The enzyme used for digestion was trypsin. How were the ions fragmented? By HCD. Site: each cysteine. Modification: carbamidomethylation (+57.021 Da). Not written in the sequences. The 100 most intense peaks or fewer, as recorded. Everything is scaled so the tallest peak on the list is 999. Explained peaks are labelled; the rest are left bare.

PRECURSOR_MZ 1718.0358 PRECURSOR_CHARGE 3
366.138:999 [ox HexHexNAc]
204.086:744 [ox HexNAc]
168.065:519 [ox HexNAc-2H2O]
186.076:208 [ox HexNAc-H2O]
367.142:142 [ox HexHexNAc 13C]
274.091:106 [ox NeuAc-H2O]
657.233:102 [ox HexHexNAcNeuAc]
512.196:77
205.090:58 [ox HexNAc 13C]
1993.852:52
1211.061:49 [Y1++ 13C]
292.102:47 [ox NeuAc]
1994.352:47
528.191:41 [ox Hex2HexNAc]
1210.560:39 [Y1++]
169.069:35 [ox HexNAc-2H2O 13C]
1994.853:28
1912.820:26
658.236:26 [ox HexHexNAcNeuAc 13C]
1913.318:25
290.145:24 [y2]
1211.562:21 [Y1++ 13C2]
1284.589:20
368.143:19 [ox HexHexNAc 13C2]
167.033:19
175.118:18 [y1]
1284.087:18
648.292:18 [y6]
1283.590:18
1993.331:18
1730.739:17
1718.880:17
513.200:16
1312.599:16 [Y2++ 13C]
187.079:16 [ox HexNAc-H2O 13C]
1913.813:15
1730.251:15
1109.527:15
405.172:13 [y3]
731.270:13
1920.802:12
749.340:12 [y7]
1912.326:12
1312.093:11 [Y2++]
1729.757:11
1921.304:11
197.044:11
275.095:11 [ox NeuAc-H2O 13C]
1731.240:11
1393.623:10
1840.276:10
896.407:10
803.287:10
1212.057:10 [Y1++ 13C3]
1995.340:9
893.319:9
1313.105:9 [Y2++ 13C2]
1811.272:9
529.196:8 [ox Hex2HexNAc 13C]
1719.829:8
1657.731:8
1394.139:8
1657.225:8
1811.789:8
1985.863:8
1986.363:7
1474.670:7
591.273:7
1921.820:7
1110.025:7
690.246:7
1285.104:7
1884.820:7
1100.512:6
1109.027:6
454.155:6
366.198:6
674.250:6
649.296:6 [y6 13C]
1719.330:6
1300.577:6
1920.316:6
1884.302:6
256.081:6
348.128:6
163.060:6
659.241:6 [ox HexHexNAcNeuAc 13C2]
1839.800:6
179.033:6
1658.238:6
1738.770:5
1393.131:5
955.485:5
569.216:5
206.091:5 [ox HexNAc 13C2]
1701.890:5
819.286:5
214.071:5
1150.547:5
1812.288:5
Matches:
* SLGSGGSVSQLFSNFTGSVDDR with an N-glycan of about 2935 Da, composition not settled	90%
Neutral mass: 5151.086 Da